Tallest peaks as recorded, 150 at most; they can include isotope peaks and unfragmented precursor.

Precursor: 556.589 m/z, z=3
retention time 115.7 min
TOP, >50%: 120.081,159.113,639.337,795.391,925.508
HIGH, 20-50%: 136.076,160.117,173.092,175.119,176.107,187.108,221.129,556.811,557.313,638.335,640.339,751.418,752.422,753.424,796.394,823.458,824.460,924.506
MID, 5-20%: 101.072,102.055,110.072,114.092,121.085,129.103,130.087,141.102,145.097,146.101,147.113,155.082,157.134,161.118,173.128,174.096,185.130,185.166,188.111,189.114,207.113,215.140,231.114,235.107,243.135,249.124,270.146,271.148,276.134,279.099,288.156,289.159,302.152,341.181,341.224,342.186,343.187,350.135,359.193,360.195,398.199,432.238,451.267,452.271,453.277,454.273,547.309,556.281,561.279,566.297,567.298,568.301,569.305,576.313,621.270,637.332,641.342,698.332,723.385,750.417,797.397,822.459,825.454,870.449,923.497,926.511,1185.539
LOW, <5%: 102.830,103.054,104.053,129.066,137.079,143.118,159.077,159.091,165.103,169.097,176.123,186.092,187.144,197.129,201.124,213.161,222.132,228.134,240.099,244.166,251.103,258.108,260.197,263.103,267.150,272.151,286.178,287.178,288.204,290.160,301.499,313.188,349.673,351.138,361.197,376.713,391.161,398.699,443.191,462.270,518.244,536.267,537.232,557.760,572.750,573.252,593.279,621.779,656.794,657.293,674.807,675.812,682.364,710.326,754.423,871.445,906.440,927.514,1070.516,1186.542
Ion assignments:
101.072	immonium Q
102.055	immonium E
110.072	immonium H
120.081	immonium F
121.085	immonium F iso1
136.076	immonium Y
137.079	immonium Y iso1
159.091	immonium W
175.119	y1
176.123	y1 iso1
221.129	a2
222.132	a2 iso1
231.114	b2-H2O
249.124	b2
302.152	b3-H2O
349.673	y5(2+)
350.135	internal AYD
351.138	internal AYD iso1
391.161	internal DFQ
398.199	y6(2+)
398.699	y6(2+) iso1
432.238	y3
561.279	y4
593.279	y9(2+)
674.807	y10(2+)
698.332	y5
710.326	y11(2+)
795.391	y6
796.394	y6 iso1
797.397	y6 iso2
1070.516	y8
1185.539	y9
1186.542	y9 iso1
Rank 1: FTAYDFQPHEWAR [confident]
Modified residues: none
Calculated monoisotopic mass: 1666.7528 Da
Cleavages seen: 9 of 12
From protein: Alpha-L-fucosidase (FUCA1, A0A8V0YSD2)
Location: 95-107
Species: Gallus gallus
Observed mass: 1666.745 Da
Residues whose order the peaks leave open: F1-T2, F6-Q7, W11-A12

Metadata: Automated in-StageTip (PreOmics iST) lysis, reduction and alkylation at 95 °C, trypsin/LysC digestion; eukaryotic peptides fractionated into 8 high-pH reversed-phase fractions; nanoLC on uPAC micropillar columns, label-free DDA on Q Exactive HF-X. Protease used: trypsin. The data were collected using HCD fragmentation.